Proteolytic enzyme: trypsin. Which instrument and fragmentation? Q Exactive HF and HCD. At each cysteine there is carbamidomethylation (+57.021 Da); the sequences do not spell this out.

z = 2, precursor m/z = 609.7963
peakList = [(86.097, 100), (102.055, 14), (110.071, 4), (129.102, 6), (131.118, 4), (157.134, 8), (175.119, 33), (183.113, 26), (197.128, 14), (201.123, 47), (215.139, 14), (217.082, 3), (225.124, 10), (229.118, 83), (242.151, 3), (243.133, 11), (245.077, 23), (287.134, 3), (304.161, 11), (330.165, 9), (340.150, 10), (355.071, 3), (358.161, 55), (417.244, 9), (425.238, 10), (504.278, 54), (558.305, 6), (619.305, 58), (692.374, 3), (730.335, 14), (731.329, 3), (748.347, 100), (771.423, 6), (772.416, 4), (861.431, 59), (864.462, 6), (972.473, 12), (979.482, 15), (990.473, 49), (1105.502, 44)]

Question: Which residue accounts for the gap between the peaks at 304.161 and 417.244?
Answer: Measured gap 113.083 versus residue mass 113.084: a match to leucine or isoleucine (L/I).

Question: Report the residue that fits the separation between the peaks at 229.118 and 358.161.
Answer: Gap: 129.043 | Match: glutamate (E) | Residue mass: 129.043

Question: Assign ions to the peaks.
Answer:
imm(L/I) 86.097
imm(E) 102.055
y1 175.119
a2 201.123
int. EL-28 215.139
int. DE-28 217.082
int. EL-18 225.124
b2 229.118
int. EL 243.133
int. DE 245.077
y2-17 287.134
y2 304.161
a3 330.165
b3-18 340.150
b3 358.161
y3 417.244
y4 504.278
y5 619.305
y6-18 730.335
y6 748.347
y7 861.431
y8 990.473
y9 1105.502

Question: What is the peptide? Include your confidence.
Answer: LDELEDSLER
Certainty: firm, 99%
Other possibilities: none

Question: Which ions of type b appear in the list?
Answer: b2 and b3.

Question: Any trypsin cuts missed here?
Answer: Zero.

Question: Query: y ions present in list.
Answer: y1, y2, y3, y4, y5, y6, y7, y8 and y9.

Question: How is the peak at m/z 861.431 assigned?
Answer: The signal at m/z 861.431 is annotated y7: the last 7 residues (LEDSLER), charge 1+.